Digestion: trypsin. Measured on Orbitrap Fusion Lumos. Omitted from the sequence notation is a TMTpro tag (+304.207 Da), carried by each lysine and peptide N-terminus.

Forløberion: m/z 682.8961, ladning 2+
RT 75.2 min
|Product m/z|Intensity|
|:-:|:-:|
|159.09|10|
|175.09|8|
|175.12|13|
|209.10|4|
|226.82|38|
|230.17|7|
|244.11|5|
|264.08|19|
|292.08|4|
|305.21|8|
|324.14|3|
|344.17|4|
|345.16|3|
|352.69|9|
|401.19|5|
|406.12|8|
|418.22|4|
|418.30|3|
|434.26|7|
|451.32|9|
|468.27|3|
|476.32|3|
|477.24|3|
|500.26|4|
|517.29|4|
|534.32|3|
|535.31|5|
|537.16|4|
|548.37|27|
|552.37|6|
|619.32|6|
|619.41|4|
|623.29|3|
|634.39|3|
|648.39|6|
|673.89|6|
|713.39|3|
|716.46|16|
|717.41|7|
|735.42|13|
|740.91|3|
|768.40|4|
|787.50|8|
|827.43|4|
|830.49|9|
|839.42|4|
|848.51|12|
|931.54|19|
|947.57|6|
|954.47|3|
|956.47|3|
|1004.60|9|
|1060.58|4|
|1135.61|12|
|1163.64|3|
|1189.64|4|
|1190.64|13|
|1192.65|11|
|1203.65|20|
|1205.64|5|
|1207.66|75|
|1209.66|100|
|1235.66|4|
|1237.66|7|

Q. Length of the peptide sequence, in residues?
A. It has 9 residues.

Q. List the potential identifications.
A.
* ETLSIVGWR [0.99]

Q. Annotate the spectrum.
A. immonium W (159.09); y1 (175.12); whole tag (305.21); y2-NH3 (344.17); y3-NH3 (401.19); y3 (418.22); b1 (434.26); y4-NH3 (500.26); y4 (517.29); b2 (535.31); b3 (648.39); precursor-H2O 2+ (673.89); y6 (717.41); b4 (735.42); y7 (830.49); b5 (848.51); y8 (931.54); b6 (947.57); b7 (1004.60)

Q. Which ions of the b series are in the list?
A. b1, b2, b3, b4, b5, b6 and b7.

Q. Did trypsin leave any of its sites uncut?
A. Zero missed sites.

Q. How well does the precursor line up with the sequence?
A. theoretical_mz=682.8965; error=-0.6 ppm.

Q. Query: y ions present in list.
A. y1, y3, y4, y6, y7 and y8.